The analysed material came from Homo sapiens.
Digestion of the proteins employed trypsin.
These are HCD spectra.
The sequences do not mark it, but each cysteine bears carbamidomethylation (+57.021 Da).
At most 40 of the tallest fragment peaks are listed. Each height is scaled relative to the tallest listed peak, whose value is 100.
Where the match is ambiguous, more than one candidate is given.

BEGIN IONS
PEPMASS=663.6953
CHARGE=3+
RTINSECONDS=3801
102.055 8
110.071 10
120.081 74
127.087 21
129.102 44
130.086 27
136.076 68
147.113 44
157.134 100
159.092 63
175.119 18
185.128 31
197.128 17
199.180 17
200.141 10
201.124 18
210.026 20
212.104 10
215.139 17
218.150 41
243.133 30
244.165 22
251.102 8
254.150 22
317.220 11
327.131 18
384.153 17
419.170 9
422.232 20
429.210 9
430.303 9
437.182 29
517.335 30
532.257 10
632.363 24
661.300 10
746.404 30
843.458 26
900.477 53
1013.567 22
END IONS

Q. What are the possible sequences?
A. AISYWLELLGPNN(+0.98)SLVAK (prob. 0.95)

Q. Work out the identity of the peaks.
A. y1 = 147.113 | y2 = 218.150 | y3 = 317.220 | y4 = 430.303 | y5 = 517.335 | y6 = 632.363 | y7 = 746.404 | y8 = 843.458 | y8++ = 422.232 | y9 = 900.477 | y10 = 1013.567 | b2 = 185.128 | y1-H2O = 129.102 | y1-NH3 = 130.086 | y2-H2O = 200.141 | y2-NH3 = 201.124 | b3-H2O = 254.150 | a2 = 157.134 | a3 = 244.165 | internal PN = 212.104 | internal LE-CO = 215.139 | internal LE = 243.133 | internal SY = 251.102 | internal PNN(+0.98) = 327.131 | internal GPNN(+0.98) = 384.153 | internal SYW-H2O = 419.170 | internal WLE = 429.210 | internal SYW = 437.182 | imm. E = 102.055 | imm. Y = 136.076 | imm. W = 159.092

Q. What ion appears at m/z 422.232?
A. The peak at m/z 422.232 is y8++: the last 8 residues (PNNSLVAK), charge 2+.